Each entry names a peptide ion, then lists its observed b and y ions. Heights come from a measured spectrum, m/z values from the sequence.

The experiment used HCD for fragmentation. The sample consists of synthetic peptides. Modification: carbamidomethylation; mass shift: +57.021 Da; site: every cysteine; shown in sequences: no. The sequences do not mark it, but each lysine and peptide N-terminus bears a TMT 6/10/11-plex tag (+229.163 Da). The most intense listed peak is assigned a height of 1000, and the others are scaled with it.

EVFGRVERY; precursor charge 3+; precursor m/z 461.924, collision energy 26
409.740(500) b5(2+)
458.281(1000) b2
523.795(500) b7(2+)
566.293(500) y4

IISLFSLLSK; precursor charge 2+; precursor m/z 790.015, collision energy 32
343.254(1000) b1
376.276(380) y1
456.338(690) b2
462.292(20) y6(2+)
463.308(630) y2
543.370(470) b3
576.392(500) y3
656.454(510) b4
689.476(350) y4
776.508(650) y5
803.523(480) b5
890.555(380) b6
923.576(710) y6
1003.639(320) b7
1036.660(230) y7
1116.723(280) b8
1123.692(750) y8
1203.755(130) b9
1236.776(880) y9

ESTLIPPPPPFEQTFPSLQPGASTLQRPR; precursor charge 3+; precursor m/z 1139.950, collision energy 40
175.119(40) y1
272.172(90) y2
359.213(150) b1
428.273(10) y3
446.245(140) b2
541.807(40) y10(2+)
547.292(660) b3
556.331(10) y4
660.377(1000) b4
662.378(40) y12(2+)
669.415(10) y5
754.421(40) y14(2+)
773.461(700) b5
827.955(20) y15(2+)
857.495(10) y7
870.513(50) b6
928.532(10) y8
942.508(20) y17(2+)
967.566(10) b7
985.554(10) y9
1064.619(20) b8
1082.607(80) y10
1129.090(40) y20(2+)
1177.616(90) y21(2+)
1210.665(20) y11
1226.143(110) y22(2+)
1274.669(60) y23(2+)
1323.195(30) y24(2+)
1507.834(40) y14

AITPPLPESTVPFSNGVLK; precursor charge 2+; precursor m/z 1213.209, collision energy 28
301.207(77) b1
376.276(154) y1
414.291(308) b2
489.360(77) y2
515.339(1000) b3
822.529(308) b6
956.043(923) y16(2+)
1006.567(77) y17(2+)
1090.646(385) y8
1335.772(154) b11
1603.889(77) y13
1911.079(77) y16

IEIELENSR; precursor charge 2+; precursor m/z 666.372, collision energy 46
175.119(430) y1
262.151(140) y2
343.254(310) b1
376.194(310) y3
472.297(850) b2
505.237(100) y4
585.381(490) b3
618.321(360) y5
714.424(1000) b4
747.363(140) y6
827.508(170) b5
860.447(200) y7
956.550(120) b6
989.490(230) y8

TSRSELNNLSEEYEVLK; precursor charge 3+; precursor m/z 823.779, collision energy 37
287.679(41) b3(2+)
331.218(21) b1
376.276(959) y1
395.716(144) b5(2+)
418.250(31) b2
452.258(31) b6(2+)
489.360(1000) y2
509.280(237) b7(2+)
566.301(928) b8(2+)
574.351(21) b3
588.428(629) y3
622.843(371) b9(2+)
666.359(371) b10(2+)
717.471(412) y4
730.881(505) b11(2+)
790.426(82) b5
795.402(670) b12(2+)
876.934(206) b13(2+)
880.534(320) y5
903.510(41) b6
941.455(320) b14(2+)
990.989(72) b15(2+)
1009.577(134) y6
1017.553(41) b7
1131.596(82) b8
1138.619(72) y7
1225.651(134) y8
1331.712(31) b10
1338.735(21) y9

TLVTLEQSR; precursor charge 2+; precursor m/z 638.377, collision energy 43
175.119(1000) y1
262.151(230) y2
331.218(930) b1
390.210(610) y3
444.302(820) b2
519.252(90) y4
543.370(590) b3
632.336(100) y5
644.418(660) b4
733.384(180) y6
757.502(180) b5
832.452(150) y7
886.545(170) b6
945.536(150) y8
1014.603(20) b7